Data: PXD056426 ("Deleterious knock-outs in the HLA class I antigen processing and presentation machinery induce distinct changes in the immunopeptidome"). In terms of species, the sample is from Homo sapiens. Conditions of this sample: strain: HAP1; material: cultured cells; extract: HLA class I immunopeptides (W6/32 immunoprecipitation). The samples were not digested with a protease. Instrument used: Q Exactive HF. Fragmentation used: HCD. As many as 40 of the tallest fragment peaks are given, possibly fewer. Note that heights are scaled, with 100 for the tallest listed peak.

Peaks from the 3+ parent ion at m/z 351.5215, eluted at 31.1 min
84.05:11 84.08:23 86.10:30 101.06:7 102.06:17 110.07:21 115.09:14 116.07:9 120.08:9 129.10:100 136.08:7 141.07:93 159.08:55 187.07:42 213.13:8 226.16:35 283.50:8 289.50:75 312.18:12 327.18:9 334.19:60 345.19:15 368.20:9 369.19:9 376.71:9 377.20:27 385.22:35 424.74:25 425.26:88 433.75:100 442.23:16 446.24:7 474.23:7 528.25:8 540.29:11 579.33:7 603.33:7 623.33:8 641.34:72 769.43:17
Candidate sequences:
#1 ADPKTDHRL: confident, 99%
PTMs: none
Chemical formula: C44H73N15O15
Theoretical neutral mass: 1051.5411 Da
Error: +1.5 ppm
From protein: RNA transcription, translation and transport factor protein (RTRAF, Q9Y224)
Position in protein: 231-239
Species: Homo sapiens
Observed mass: 1051.543 Da
Peak assignments:
84.05 11 none
84.08 23 immonium K-NH3
86.10 30 immonium L/I
101.06 7 none
102.06 17 none
110.07 21 immonium H
115.09 14 none
116.07 9 none
120.08 9 none
129.10 100 none
136.08 7 none
141.07 93 none
159.08 55 a2
187.07 42 b2
213.13 8 y3^2
226.16 35 internal-PK
283.50 8 none
289.50 75 y7^3
312.18 12 none
327.18 9 none
334.19 60 none
345.19 15 none
368.20 9 none
369.19 9 none
376.71 9 y6-NH3^2
377.20 27 none
385.22 35 y6^2
424.74 25 y7-H2O^2
425.26 88 y3
433.75 100 y7^2
442.23 16 internal-DPKT
446.24 7 none
474.23 7 none
528.25 8 none
540.29 11 y4
579.33 7 none
603.33 7 none
623.33 8 y5-H2O
641.34 72 y5
769.43 17 y6